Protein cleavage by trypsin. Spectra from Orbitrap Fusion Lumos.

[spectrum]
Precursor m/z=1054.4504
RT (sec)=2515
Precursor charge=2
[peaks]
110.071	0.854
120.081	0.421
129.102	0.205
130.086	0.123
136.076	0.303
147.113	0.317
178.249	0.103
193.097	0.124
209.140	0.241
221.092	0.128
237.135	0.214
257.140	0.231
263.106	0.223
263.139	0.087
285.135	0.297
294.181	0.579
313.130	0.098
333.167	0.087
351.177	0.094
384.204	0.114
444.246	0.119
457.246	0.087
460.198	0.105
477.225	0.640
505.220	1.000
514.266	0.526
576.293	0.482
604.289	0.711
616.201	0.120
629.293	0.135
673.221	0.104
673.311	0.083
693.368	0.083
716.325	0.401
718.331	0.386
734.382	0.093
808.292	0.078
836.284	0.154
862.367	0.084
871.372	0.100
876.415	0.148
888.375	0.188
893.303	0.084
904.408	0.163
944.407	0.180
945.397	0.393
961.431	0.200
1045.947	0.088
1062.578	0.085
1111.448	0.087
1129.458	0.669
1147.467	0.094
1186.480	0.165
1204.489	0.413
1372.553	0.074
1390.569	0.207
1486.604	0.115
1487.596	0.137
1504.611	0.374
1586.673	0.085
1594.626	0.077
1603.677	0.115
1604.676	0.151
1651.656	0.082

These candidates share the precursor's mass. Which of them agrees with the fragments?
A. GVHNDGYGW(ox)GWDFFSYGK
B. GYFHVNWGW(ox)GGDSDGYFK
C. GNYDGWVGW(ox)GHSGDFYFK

GYFHVNWGW(ox)GGDSDGYFK (B). b and y ions matched: 2 for A, 22 for B and 5 for C.

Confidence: strong, 90%
Identified fragments: 110.071 -> imm(H), 120.081 -> imm(F), 129.102 -> y_1-18, 130.086 -> y_1-17, 136.076 -> imm(Y), 147.113 -> y_1, 193.097 -> a_2, 209.140 -> int. HV-28, 221.092 -> b_2, 237.135 -> int. HV, 257.140 -> int. FH-28, 285.135 -> int. FH, 294.181 -> y_2, 351.177 -> int. HVN, 384.204 -> int. FHV, 457.246 -> y_3, 477.225 -> a_4, 505.220 -> b_4, 514.266 -> y_4, 576.293 -> a_5, 604.289 -> b_5, 629.293 -> y_5, 716.325 -> y_6, 718.331 -> b_6, 862.367 -> y_15-17(2+), 876.415 -> a_7, 888.375 -> y_8, 904.408 -> b_7, 944.407 -> y_16(2+), 945.397 -> y_9, 961.431 -> b_8, 1045.947 -> precursor-17(2+), 1129.458 -> y_10-18, 1147.467 -> y_10, 1186.480 -> y_11-18, 1204.489 -> y_11, 1372.553 -> y_12-18, 1390.569 -> y_12, 1486.604 -> y_13-18, 1487.596 -> y_13-17, 1504.611 -> y_13, 1594.626 -> b_14, 1603.677 -> y_14, 1604.676 -> y_14+i, 1651.656 -> b_15